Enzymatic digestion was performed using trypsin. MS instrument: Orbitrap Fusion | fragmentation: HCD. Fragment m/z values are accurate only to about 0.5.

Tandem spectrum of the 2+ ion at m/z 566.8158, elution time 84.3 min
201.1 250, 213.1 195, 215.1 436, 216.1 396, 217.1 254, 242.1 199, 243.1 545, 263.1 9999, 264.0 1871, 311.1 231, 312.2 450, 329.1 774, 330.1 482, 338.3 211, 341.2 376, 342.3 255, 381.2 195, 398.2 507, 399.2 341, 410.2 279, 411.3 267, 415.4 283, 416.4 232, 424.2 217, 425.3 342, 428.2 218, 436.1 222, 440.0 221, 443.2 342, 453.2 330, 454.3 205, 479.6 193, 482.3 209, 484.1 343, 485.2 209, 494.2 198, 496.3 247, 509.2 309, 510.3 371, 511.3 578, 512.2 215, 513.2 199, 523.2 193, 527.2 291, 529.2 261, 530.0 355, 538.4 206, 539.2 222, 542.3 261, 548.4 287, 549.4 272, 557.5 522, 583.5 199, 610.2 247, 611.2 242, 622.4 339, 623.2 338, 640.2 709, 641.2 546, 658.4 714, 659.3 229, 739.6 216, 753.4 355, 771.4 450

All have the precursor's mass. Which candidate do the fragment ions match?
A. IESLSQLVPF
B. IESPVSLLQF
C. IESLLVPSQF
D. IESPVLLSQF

Answer: A
b and y ions that find a matching peak: 7 for A, 2 for B, 4 for C and 4 for D.

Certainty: 99%
Marked peaks: y2 +PF 263.1; b2 +IE 243.1; b4 +SL 443.2; b6 +SQ 658.4; b7 +L 771.4; b4-H2O 425.3; b6-H2O 640.2; b7-H2O 753.4; a2 215.1; b6 iso1 659.3